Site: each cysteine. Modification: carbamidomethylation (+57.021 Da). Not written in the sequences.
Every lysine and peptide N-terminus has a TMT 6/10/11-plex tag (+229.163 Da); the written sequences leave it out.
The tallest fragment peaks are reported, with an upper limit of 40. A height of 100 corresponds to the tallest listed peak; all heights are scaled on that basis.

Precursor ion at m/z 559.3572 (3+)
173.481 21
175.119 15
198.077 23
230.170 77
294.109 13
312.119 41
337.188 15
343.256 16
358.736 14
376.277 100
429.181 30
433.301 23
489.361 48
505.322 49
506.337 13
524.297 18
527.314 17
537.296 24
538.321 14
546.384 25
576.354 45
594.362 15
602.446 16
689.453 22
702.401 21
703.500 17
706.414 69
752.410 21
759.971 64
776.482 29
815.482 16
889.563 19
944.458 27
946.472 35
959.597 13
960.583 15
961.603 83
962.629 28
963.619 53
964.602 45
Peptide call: KEATEGLLK
Est. probability: 98%
Modifications: only the fixed ones
Molecular formula: C67[13C]12H137N14[15N]3O21
Calculated mass: 1675.0489 Da
Matched intensity: 24%
Backbone bonds with an ion: 5 of 8
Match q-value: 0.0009
Neutral mass: 1675.050 Da
Stretches of unproven order: K1-E2, T4-G6
Peak labels:
230.170  intact tag
358.736  b2++
376.277  y1
489.361  y2
594.362  b7++
602.446  y3
889.563  y6
960.583  y7

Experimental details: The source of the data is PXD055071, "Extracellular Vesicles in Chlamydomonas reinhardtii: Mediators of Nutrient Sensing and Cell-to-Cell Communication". In terms of species, the sample is from Chlamydomonas reinhardtii. Recorded for this sample: material: extracellular vesicles from culture medium. The digesting enzyme was trypsin. Setup: Orbitrap Fusion, HCD.